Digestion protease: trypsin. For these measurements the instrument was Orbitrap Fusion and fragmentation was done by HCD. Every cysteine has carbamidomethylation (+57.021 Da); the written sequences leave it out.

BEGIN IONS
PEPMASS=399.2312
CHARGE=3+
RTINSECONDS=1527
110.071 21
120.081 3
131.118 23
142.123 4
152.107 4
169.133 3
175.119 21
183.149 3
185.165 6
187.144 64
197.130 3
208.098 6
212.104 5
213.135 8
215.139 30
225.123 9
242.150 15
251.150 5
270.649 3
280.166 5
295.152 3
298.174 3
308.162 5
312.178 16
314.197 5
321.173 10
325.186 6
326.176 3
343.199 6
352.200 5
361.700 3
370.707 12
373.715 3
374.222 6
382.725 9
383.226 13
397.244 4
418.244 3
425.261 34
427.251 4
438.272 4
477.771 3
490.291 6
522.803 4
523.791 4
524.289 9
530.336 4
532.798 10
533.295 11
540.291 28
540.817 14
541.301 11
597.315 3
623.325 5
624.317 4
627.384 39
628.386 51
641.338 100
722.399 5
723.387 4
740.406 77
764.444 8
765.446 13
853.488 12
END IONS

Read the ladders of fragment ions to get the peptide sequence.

Precursor at m/z 399.2312 and 3+, hence neutral mass 1194.672 Da.

y series, read from the C-terminus, starting from water plus a proton (19.018):
y1 175.119: +156.101 = R
y2 312.178: +137.059 = H
y3 425.261: +113.083 = L/I
y4 540.291: +115.030 = D
y5 641.338: +101.047 = T
y6 740.406: +99.068 = V
y7 853.488: +113.082 = L/I
What remains between the final y ion and the whole peptide (MH+)? 342.19 = tentatively R + W, order unknown

b-ion series, N-terminus onward, starting at 1.007 (a proton):
b2 242.150: +241.143 = tentatively L/I + Q, order unknown
b3 343.199: +101.049 = T

Together the steps give {241.143}TLVTDLHR, with each open stretch written as its mass. Leu and Ile weigh the same, so both are written L.

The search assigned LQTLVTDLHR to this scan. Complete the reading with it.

- LQ: calculated 241.143, observed 241.143
Whole peptide: calculated 1194.672 Da, measured 1194.672.

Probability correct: 99%
Fragment assignments: 110.07: immonium H; 175.12: y1; 187.14: int(TL-CO); 197.13: int(TL-H2O); 213.14: y3^2+; 215.14: int(TL); 225.12: b2-NH3; 242.15: b2; 251.15: int(LH); 270.65: y4^2+; 295.15: y2-NH3; 312.18: y2; 321.17: y5^2+; 325.19: b3-H2O; 326.18: b3-NH3; 343.20: b3; 361.70: y6-H2O^2+; 370.71: y6^2+; 418.24: y7-H2O^2+; 425.26: y3; 427.25: y7^2+; 438.27: b4-H2O; 477.77: y8^2+; 532.80: y9-H2O^2+; 533.30: y9-NH3^2+; 540.29: y4; 623.33: y5-H2O; 624.32: y5-NH3; 641.34: y5; 722.40: y6-H2O; 723.39: y6-NH3; 740.41: y6; 853.49: y7